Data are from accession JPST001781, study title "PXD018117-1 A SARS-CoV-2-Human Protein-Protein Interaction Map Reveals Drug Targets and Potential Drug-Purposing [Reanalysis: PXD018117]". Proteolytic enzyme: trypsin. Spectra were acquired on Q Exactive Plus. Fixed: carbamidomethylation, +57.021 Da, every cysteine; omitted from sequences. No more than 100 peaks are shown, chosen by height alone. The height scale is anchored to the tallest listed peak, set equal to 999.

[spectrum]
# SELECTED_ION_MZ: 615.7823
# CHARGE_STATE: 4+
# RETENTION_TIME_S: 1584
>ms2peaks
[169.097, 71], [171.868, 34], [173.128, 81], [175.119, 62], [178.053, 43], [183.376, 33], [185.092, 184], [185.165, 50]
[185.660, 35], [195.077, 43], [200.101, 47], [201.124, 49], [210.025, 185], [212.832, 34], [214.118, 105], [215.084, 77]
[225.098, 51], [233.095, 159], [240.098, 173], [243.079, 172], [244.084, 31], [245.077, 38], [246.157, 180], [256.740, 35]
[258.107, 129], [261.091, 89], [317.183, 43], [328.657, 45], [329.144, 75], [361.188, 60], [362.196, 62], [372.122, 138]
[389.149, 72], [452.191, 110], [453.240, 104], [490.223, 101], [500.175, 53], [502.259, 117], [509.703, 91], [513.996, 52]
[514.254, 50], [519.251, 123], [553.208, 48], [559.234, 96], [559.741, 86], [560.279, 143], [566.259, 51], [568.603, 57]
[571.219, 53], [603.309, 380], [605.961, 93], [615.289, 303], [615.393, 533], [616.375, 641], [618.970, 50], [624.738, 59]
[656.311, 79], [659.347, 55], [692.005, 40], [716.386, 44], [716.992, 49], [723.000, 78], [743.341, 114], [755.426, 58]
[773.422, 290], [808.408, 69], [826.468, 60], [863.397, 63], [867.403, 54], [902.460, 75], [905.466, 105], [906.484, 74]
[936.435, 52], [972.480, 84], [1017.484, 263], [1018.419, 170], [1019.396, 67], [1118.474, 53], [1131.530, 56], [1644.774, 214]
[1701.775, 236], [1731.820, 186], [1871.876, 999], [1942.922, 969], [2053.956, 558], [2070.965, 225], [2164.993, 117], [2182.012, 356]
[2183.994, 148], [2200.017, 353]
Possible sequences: {"EMEQAGLRPSLMVDCSHGNSNK": 0.99}
PTMs: only the fixed ones
Theoretical neutral mass: 2459.0992 Da
Precursor error: +0.4 ppm
Explained intensity: 48%
Cleavages seen: 11 of 21
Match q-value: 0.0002
Residues the ladder does not order: E1-M2, G6-L7, R8-M12, G18-K22
Ion assignments: 173.128 int SL-CO, 185.092 int PS, 200.101 int QA, 201.124 int SL, 225.098 int SH, 233.095 a2, 240.098 int EQ-H2O, 243.079 b2-H2O, 244.084 b2-H2O isotope, 258.107 int EQ, 261.091 b2, 328.657 y6²⁺, 329.144 int EQA, 372.122 b3-H2O, 389.149 int MEQ, 452.191 y8²⁺, 500.175 b4-H2O, 509.703 y9²⁺, 519.251 y5, 559.234 y10²⁺, 559.741 y10²⁺ isotope, 571.219 b5-H2O, 656.311 y6, 743.341 y7, 936.435 y17²⁺, 1701.775 y15, 1871.876 y17, 1942.922 y18, 2053.956 y19-NH3, 2070.965 y19, 2182.012 y20-H2O, 2200.017 y20